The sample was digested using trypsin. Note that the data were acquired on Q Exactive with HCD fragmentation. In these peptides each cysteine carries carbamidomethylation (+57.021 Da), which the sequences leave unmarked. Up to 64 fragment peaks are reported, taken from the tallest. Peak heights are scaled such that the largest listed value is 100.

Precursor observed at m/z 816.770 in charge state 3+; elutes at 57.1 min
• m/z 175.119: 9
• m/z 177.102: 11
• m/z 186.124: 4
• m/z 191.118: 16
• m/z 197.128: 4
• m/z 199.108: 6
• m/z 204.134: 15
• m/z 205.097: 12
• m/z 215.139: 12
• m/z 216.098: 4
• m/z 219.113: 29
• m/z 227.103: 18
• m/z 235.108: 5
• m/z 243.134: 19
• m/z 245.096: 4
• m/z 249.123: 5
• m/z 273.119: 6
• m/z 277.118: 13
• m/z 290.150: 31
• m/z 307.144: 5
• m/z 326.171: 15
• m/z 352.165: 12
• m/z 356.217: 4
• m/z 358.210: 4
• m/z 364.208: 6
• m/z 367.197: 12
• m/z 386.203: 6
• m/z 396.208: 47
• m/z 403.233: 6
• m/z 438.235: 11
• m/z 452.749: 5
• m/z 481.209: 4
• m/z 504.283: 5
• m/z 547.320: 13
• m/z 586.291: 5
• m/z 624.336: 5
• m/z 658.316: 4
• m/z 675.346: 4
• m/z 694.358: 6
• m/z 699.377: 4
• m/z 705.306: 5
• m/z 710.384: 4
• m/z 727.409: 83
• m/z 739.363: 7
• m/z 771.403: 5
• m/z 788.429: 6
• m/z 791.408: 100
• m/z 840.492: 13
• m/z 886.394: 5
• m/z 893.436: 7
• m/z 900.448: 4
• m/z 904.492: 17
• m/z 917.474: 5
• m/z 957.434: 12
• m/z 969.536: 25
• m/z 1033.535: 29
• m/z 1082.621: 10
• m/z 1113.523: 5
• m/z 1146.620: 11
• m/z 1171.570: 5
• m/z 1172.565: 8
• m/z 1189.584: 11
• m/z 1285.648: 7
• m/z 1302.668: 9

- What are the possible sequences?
  AFALTGNIENTGLIEIPM[Oxidation]GTTLR
Conf.: 99%
Lower-ranked matches: -

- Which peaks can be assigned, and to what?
  175.119 -> y1+ | 186.124 -> y3-H2O++ | 191.118 -> a2+ | 197.128 -> internal LT-H2O | 215.139 -> internal LT | 216.098 -> internal NT | 219.113 -> b2+ | 243.134 -> internal IE | 245.096 -> internal PM[Oxidation] | 273.119 -> internal TGN | 290.150 -> b3+ | 356.217 -> internal LIE | 364.208 -> y7-CH4SO++ | 386.203 -> internal LTGN | 396.208 -> y7++ | 403.233 -> b4+ | 452.749 -> y8++ | 504.283 -> b5+ | 547.320 -> y5+ | 658.316 -> b7-NH3+ | 675.346 -> b7+ | 694.358 -> y6+ | 727.409 -> y7-CH4SO+ | 771.403 -> b8-NH3+ | 788.429 -> b8+ | 791.408 -> y7+ | 840.492 -> y8-CH4SO+ | 900.448 -> b9-NH3+ | 904.492 -> y8+ | 917.474 -> b9+ | 969.536 -> y9-CH4SO+ | 1033.535 -> y9+ | 1082.621 -> y10-CH4SO+ | 1146.620 -> y10+ | 1171.570 -> b12-H2O+ | 1172.565 -> b12-NH3+ | 1189.584 -> b12+ | 1285.648 -> b13-NH3+ | 1302.668 -> b13+

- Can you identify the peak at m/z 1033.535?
  That's y9+ at m/z 1033.535, in other words the last 9 residues (EIPMGTTLR), charge 1+.